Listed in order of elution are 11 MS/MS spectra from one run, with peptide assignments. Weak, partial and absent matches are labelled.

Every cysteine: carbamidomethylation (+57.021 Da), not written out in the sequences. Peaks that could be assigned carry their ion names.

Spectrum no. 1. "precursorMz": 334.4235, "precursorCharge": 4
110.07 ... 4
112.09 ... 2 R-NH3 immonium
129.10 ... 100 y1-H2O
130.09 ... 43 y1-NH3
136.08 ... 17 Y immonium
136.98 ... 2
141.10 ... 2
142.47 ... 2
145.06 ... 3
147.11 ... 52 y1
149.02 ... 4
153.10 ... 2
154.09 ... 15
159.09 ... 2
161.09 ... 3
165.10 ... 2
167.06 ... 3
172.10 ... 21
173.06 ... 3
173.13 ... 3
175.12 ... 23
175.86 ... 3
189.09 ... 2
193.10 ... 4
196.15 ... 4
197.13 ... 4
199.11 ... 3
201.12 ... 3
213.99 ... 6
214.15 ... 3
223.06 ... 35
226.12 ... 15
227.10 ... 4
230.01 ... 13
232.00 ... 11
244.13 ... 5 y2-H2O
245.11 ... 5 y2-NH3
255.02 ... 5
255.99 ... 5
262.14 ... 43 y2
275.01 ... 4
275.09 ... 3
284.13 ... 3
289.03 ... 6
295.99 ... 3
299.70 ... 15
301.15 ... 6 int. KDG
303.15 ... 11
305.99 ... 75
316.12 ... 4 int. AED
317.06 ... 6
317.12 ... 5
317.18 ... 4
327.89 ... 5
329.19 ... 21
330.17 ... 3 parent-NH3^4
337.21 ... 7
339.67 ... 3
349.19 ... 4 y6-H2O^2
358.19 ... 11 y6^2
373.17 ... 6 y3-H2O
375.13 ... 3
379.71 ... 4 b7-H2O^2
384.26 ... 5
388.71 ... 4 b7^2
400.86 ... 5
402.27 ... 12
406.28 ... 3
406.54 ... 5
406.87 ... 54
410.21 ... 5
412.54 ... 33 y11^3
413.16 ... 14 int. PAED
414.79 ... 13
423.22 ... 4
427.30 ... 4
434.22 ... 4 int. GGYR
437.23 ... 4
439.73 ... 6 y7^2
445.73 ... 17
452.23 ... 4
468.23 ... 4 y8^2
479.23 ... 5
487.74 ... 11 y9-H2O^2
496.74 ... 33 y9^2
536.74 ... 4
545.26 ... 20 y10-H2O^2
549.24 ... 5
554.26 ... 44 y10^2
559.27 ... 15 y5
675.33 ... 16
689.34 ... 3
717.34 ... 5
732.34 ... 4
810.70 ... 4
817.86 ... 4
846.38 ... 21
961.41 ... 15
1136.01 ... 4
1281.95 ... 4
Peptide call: VKDGGYRPAEDK, 99%
Elemental formula: C57H91N17O20; Mass error: +1.7 ppm; Protein match: E3 SUMO-protein ligase ZBED1 (ZBED1, O96006); Protein positions: 508-519; Organism: Homo sapiens; Neutral mass: 1333.665 Da

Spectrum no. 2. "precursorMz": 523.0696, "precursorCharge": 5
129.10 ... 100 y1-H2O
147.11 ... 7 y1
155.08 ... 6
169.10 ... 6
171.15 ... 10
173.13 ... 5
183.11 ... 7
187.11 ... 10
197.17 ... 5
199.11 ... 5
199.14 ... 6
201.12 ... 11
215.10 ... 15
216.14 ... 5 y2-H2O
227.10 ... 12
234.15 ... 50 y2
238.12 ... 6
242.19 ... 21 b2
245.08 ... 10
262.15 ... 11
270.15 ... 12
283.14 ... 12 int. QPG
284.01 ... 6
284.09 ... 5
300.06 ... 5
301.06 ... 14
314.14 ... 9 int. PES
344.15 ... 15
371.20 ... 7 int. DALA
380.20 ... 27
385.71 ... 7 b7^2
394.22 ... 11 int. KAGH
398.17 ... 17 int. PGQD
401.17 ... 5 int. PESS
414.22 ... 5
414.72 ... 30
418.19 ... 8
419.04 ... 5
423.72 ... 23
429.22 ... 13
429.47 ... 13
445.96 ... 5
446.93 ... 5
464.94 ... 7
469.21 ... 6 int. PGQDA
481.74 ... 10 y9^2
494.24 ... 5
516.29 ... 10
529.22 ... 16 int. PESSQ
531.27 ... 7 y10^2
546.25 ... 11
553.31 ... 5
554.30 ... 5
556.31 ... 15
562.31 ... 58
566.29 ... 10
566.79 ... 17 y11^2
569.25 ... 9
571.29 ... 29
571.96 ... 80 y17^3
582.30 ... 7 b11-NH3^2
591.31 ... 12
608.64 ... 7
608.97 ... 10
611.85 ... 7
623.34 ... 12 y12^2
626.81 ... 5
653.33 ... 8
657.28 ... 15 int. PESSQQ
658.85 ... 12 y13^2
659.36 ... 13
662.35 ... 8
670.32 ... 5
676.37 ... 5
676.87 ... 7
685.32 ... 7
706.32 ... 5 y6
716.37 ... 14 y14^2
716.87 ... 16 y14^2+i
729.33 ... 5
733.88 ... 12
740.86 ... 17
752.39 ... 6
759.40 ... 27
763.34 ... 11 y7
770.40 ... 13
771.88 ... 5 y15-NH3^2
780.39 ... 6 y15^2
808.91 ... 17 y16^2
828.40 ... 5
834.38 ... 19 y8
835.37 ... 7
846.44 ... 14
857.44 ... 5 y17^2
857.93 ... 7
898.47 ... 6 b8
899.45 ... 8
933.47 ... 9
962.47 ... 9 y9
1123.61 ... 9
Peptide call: LKPESSQQPGQDALAVKAGHGYDSK, 99%
Elemental formula: C112H179N33O39; Mass error: +3.0 ppm; Protein match: E3 SUMO-protein ligase ZBED1 (ZBED1, O96006); Protein positions: 97-121; Organism: Homo sapiens; Neutral mass: 2610.312 Da

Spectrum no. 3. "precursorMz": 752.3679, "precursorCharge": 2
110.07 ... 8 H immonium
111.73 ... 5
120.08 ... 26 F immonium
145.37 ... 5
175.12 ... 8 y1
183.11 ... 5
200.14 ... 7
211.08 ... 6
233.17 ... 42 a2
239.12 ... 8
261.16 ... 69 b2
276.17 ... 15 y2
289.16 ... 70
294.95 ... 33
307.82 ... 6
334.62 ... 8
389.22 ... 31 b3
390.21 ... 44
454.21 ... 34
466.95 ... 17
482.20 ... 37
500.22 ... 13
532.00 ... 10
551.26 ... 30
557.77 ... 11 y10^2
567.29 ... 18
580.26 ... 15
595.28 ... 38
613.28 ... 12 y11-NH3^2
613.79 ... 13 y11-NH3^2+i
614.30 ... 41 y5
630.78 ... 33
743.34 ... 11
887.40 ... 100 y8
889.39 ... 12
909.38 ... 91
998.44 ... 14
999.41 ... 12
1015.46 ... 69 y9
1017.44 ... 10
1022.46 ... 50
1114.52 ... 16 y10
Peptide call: LFQVQGTDSHNTR isolated at M+1, 65%; else LFQ(+0.98)VQGTDSHNTR, 25%
The 1 Da shift has two readings: isotope or deamidation.
Protein match: Villin-like protein (VILL, O15195); Protein positions: 510-522; Organism: Homo sapiens; Neutral mass: 1502.721 Da (M+1 peak)

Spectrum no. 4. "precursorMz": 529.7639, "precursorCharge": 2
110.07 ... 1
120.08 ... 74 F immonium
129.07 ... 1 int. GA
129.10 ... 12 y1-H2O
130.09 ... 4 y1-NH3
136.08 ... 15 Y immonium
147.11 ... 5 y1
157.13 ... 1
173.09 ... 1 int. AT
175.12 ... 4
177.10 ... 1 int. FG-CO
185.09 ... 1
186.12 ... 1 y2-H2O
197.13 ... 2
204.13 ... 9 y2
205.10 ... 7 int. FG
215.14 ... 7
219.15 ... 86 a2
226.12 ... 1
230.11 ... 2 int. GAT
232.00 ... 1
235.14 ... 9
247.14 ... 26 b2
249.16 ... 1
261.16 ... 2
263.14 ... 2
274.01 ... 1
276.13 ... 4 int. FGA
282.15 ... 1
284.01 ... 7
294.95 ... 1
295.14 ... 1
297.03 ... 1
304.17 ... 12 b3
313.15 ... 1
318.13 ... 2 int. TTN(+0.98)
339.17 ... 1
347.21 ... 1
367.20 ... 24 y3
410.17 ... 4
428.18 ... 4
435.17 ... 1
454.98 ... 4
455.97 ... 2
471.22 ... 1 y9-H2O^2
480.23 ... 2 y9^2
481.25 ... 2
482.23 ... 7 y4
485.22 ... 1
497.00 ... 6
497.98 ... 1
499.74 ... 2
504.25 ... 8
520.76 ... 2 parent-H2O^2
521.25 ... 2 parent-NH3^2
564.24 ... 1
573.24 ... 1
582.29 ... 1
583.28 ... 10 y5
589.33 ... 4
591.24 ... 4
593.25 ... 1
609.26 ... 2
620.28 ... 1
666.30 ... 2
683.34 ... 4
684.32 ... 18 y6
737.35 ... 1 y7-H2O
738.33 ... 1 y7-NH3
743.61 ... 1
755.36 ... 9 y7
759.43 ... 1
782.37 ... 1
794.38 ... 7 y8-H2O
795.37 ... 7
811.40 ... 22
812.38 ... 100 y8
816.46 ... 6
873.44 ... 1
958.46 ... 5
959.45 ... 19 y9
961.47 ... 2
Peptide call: VFGATTN(+0.98)YGK, 99%
Elemental formula: C48H71N11O16; Mass error: +4.9 ppm; Protein match: E3 SUMO-protein ligase ZBED1 (ZBED1, O96006); Protein positions: 264-273; Organism: Homo sapiens; Neutral mass: 1057.513 Da

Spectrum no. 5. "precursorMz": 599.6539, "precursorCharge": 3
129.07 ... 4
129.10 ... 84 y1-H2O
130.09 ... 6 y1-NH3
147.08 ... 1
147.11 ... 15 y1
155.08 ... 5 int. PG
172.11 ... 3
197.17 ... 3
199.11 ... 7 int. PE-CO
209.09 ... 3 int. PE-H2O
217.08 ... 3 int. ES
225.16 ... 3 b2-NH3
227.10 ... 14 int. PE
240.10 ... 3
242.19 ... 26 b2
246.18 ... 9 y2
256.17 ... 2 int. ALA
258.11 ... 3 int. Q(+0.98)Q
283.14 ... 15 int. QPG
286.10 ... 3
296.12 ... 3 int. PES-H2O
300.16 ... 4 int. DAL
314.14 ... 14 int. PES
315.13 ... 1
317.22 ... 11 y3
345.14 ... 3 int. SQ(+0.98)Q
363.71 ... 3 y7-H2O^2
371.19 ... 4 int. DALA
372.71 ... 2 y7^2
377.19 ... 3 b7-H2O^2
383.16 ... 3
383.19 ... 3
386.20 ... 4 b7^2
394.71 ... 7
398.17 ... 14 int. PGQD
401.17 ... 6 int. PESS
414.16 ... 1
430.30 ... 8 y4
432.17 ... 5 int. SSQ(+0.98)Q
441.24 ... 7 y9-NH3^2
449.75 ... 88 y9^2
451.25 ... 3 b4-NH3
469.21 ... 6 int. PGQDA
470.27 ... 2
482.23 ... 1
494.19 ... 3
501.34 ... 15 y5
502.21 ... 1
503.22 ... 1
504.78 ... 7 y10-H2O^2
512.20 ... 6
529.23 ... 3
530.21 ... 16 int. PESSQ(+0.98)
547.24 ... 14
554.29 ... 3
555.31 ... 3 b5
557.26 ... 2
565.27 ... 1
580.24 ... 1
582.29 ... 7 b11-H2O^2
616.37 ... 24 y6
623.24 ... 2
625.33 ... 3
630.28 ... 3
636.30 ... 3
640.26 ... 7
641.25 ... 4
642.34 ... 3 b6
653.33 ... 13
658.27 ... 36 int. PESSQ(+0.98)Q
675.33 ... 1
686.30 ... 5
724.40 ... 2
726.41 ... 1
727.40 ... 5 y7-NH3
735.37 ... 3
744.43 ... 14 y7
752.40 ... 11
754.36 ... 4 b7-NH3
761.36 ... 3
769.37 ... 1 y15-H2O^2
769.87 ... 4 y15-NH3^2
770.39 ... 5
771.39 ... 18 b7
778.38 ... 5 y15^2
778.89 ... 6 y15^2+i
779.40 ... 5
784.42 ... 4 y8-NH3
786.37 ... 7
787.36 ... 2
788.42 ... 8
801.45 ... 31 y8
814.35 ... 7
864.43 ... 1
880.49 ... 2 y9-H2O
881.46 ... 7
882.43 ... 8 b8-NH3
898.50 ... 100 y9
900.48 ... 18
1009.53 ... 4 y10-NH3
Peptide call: LKPESSQ(+0.98)QPGQDALAVK, 95%
Elemental formula: C77H129N21O28; Mass error: +4.6 ppm; Protein match: E3 SUMO-protein ligase ZBED1 (ZBED1, O96006); Protein positions: 97-113; Organism: Homo sapiens; Neutral mass: 1795.940 Da

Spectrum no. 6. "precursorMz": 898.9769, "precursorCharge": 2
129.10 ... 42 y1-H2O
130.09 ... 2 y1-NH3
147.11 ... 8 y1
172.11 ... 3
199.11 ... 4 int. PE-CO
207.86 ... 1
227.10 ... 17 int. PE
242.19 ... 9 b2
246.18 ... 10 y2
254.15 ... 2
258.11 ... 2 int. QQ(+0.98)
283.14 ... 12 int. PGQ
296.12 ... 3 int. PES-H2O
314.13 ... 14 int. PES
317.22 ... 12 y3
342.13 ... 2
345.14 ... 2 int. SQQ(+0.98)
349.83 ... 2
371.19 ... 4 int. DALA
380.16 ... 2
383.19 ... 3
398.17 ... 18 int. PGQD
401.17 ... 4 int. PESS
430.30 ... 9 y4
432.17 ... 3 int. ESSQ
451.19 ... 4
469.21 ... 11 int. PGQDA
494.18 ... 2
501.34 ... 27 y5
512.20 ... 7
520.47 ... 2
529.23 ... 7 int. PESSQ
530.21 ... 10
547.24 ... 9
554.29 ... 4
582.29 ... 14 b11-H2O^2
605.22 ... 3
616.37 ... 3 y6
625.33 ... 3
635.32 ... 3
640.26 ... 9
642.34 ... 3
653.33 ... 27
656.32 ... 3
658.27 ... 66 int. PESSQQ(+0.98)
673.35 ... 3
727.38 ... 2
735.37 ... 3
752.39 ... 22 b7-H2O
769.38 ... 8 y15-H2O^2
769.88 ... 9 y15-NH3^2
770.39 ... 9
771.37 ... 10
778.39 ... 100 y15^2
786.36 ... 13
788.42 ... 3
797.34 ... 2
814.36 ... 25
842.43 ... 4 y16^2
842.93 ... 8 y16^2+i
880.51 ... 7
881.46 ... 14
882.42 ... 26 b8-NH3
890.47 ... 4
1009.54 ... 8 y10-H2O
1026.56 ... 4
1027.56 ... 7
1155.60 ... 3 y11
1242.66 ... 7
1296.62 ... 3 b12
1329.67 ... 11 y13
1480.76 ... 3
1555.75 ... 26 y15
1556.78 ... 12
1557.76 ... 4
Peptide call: LKPESSQQ(+0.98)PGQDALAVK, 75%; else LKPESSQ(+0.98)QPGQDALAVK, 20%
These differ only in where the modification sits.
Protein match: E3 SUMO-protein ligase ZBED1 (ZBED1, O96006); Protein positions: 97-113; Organism: Homo sapiens; Neutral mass: 1795.939 Da

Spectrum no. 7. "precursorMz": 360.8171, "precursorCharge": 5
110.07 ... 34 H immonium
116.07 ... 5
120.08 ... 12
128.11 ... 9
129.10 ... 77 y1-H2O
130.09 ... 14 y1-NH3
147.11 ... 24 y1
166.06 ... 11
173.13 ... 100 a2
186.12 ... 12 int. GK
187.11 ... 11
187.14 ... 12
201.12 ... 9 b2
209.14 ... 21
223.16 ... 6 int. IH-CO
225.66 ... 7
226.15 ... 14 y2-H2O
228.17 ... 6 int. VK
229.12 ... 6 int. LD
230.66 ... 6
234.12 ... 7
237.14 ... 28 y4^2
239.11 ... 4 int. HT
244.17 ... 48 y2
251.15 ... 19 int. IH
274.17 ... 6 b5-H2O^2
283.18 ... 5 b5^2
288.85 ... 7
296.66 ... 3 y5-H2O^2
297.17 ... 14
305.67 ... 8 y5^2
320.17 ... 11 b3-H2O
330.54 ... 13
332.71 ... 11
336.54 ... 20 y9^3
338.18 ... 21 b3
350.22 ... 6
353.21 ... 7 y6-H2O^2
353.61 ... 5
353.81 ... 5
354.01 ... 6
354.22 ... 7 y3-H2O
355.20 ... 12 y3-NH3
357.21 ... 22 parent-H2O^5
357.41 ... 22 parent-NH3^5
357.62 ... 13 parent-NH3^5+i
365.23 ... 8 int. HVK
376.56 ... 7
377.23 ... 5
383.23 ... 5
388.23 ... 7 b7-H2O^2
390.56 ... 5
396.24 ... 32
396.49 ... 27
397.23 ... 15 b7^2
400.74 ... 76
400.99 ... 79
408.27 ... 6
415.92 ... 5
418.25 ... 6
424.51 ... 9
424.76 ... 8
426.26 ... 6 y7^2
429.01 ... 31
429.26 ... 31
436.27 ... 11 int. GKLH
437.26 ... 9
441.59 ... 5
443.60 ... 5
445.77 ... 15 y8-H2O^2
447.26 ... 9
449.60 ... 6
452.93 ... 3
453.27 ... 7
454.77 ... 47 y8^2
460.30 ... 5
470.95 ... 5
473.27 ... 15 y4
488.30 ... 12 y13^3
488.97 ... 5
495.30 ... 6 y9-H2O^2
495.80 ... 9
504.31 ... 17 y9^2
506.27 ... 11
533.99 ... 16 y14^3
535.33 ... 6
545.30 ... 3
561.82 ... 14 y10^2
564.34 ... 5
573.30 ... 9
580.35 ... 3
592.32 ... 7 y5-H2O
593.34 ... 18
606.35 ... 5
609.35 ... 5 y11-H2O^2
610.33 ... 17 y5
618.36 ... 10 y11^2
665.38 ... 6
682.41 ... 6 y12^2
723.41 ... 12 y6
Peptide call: SIHVKLDVGKLHTQPK, 99%
Elemental formula: C81H138N24O22; Mass error: +4.1 ppm; Protein match: Villin-like protein (VILL, O15195); Protein positions: 363-378; Organism: Homo sapiens; Neutral mass: 1799.049 Da

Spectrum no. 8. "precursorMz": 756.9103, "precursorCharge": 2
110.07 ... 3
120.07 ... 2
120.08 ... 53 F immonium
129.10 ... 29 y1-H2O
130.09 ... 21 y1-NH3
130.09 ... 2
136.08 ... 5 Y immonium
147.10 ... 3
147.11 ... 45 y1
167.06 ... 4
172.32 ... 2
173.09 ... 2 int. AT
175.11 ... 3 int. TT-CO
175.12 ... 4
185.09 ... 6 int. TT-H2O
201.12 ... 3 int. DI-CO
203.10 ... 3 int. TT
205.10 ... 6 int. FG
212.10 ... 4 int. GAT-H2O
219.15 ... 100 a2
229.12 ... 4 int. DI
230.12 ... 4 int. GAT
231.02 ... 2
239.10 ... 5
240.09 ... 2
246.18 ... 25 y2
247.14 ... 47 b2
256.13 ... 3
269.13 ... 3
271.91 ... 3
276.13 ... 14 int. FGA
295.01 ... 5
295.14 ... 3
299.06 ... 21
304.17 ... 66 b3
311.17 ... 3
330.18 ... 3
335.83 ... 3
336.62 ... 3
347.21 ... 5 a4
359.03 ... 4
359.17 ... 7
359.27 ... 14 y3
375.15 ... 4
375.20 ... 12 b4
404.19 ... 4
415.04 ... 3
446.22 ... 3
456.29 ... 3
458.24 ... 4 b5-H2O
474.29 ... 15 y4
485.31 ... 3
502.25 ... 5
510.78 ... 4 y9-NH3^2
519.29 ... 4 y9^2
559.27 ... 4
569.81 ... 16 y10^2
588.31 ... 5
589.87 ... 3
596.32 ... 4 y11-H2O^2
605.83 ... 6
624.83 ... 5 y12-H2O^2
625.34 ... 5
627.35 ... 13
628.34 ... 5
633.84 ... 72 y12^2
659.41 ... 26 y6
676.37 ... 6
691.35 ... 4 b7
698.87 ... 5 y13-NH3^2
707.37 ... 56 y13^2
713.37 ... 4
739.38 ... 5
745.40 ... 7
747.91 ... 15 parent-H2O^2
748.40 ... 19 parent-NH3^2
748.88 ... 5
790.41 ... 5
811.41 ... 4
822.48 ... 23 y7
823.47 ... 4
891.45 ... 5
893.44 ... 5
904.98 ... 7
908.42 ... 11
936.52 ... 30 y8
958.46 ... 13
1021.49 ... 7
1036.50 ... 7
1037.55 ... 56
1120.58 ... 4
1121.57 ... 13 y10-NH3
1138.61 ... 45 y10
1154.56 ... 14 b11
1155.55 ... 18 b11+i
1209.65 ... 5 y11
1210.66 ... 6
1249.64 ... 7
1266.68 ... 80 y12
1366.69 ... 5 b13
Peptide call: VFGATTNYGKDIVK, 99%
Elemental formula: C69H109N17O21; Mass error: +5.1 ppm; Protein match: E3 SUMO-protein ligase ZBED1 (ZBED1, O96006); Protein positions: 264-277; Organism: Homo sapiens; Neutral mass: 1511.806 Da

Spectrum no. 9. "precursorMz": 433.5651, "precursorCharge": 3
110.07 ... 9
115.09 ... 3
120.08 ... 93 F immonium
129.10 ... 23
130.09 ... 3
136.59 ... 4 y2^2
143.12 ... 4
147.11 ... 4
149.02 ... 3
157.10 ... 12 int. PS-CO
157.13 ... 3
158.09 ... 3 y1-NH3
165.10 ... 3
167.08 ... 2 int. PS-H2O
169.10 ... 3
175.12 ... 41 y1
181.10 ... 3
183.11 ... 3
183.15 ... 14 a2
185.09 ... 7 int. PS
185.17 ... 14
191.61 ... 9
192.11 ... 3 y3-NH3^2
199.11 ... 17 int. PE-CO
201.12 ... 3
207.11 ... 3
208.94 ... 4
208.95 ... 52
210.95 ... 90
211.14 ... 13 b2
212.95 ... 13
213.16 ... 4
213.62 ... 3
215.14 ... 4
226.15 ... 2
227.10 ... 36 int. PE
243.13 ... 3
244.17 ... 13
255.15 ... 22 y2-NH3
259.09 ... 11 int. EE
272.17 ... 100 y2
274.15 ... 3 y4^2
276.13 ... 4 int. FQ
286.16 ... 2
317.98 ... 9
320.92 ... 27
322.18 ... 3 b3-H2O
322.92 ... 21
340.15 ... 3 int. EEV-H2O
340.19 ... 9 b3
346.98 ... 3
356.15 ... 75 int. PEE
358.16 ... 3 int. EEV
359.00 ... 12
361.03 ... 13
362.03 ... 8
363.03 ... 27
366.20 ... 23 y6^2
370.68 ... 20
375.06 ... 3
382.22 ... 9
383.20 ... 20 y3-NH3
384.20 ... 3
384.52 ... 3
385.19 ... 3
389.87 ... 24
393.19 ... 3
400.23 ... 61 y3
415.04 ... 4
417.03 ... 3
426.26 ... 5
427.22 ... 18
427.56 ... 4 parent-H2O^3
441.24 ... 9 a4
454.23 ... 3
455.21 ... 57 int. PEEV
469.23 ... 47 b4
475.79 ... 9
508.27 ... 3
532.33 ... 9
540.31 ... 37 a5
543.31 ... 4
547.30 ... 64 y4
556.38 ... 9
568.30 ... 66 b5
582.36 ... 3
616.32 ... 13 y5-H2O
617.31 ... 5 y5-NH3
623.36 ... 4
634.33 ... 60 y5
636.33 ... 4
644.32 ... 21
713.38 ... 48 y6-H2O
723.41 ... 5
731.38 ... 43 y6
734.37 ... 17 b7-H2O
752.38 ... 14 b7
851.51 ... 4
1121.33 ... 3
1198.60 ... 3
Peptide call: LPEEVPSFQPR, 99%
Elemental formula: C59H91N15O18; Mass error: +5.2 ppm; Protein match: Villin-like protein (VILL, O15195); Protein positions: 603-613; Organism: Homo sapiens; Neutral mass: 1297.673 Da

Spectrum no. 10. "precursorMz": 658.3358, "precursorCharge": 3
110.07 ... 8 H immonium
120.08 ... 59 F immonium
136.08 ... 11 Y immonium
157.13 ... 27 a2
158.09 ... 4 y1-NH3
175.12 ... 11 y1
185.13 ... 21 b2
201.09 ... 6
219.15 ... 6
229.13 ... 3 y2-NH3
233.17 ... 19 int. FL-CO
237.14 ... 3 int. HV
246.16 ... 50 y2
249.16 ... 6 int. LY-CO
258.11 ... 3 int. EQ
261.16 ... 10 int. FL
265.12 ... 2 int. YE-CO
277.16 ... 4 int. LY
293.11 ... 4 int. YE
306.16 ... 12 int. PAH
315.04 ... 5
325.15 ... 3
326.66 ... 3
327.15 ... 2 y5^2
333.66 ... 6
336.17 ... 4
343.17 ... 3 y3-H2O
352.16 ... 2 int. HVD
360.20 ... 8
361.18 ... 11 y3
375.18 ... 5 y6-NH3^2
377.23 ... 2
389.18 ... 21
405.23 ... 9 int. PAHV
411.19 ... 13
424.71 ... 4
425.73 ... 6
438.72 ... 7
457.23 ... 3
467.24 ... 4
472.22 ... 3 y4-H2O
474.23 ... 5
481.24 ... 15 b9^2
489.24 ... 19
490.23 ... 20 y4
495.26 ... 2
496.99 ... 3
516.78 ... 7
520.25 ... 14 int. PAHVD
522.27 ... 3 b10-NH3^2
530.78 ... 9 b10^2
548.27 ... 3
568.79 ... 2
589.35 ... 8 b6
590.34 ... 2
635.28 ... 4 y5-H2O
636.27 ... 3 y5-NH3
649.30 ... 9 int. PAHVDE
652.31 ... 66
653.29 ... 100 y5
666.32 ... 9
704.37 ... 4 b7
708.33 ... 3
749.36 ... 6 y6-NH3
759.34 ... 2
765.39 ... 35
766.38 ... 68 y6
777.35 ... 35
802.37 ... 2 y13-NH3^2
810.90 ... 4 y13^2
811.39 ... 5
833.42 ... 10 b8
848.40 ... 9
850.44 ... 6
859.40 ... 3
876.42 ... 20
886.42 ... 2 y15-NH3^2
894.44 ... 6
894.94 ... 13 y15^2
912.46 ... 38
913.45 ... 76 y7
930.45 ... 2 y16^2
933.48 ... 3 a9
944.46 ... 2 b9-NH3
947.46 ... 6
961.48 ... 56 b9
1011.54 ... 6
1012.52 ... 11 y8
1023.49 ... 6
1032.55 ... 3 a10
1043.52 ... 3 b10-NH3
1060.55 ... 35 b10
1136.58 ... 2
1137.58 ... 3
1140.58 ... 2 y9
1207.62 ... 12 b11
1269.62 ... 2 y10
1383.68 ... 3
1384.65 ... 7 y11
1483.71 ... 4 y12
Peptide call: LAPAHVDEQVFLYEN(+0.98)AR, 99%
Elemental formula: C89H133N23O28; Mass error: +8.4 ppm; Protein match: E3 SUMO-protein ligase ZBED1 (ZBED1, O96006); Protein positions: 636-652; Organism: Homo sapiens; Neutral mass: 1971.986 Da

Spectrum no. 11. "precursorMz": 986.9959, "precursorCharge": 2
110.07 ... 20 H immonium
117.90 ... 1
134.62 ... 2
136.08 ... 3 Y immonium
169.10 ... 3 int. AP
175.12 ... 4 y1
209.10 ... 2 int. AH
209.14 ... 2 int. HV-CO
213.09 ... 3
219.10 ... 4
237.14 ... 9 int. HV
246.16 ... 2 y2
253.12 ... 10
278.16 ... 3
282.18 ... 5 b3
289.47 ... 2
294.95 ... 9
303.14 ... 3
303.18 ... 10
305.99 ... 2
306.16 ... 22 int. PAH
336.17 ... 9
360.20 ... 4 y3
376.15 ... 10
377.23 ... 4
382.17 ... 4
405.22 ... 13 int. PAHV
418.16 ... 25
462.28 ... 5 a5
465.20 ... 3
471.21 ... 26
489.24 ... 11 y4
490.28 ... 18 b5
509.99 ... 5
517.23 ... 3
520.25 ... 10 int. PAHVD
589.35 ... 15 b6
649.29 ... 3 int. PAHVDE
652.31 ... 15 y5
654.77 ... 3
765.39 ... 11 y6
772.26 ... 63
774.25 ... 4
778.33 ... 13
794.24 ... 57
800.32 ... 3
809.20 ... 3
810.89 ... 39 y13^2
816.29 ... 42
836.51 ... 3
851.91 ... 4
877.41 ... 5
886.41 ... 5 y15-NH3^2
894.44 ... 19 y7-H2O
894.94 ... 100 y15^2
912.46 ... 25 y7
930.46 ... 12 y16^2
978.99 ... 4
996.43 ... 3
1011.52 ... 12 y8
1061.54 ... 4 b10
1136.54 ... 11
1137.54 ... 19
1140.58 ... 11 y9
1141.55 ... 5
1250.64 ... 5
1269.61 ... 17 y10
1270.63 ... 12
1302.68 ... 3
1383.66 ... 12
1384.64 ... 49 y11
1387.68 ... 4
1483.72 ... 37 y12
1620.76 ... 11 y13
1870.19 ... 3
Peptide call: LAPAHVDEQ(+0.98)VFLYENAR, 99%
Elemental formula: C89H133N23O28; Mass error: +4.2 ppm; Protein match: E3 SUMO-protein ligase ZBED1 (ZBED1, O96006); Protein positions: 636-652; Organism: Homo sapiens; Neutral mass: 1971.977 Da

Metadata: The origin of the sample is Homo sapiens. Protein digestion was performed with trypsin. Ion dissociation was performed by HCD.